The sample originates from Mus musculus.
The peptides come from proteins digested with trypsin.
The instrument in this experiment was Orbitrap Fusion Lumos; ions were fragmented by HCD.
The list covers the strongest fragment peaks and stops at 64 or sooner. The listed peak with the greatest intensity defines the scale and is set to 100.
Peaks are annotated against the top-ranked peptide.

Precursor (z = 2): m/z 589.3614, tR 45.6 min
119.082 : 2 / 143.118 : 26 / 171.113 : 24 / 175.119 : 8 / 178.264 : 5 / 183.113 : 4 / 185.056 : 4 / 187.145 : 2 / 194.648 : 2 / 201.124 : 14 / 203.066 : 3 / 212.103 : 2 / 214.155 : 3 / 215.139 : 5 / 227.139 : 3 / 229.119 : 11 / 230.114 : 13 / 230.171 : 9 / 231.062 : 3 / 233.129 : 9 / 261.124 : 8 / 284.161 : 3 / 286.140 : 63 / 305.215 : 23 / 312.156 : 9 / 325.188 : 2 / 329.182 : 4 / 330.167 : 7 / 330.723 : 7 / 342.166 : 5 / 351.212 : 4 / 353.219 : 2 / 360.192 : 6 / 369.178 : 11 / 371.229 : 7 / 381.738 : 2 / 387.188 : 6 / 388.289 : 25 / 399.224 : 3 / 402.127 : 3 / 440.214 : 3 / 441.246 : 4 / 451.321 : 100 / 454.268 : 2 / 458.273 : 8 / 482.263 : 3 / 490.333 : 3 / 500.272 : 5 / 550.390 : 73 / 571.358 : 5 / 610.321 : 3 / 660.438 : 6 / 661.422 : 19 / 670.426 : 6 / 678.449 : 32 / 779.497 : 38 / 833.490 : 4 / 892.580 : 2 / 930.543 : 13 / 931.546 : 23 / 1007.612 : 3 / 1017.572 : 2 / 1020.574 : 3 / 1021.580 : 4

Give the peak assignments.
y1	451.321
y2	550.390
y3	678.449
y4	779.497
y5	892.580
y6	1007.612
b2	171.113
b3	286.140
b4	399.224
b5	500.272
y3-18	660.438
y3-17	661.422
y4-17^2+	381.738
b5-18	482.263
b6-18	610.321
a2	143.118
a4	371.229
internal LT-28	187.145
internal ID-28	201.124
internal TQ-18	212.103
internal LT	215.139
internal ID	229.119
internal TQ	230.114
internal DLT-18	312.156
internal TQV	329.182
internal DLT	330.167
whole tag	305.215

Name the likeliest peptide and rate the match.
GIDLTQVK[TMTpro]
Reliability: confident, 99%

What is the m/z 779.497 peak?
Peak at m/z 779.497, assigned y4: the last 4 residues (TQVK), charge 1+.

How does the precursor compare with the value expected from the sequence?
The expected m/z is 589.3592, making the error +3.7 ppm.

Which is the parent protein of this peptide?
Dihydrolipoyllysine-residue acetyltransferase component of pyruvate dehydrogenase complex, mitochondrial (Dlat, Q8BMF4), residues 364 to 371.

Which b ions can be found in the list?
b2, b3, b4 and b5.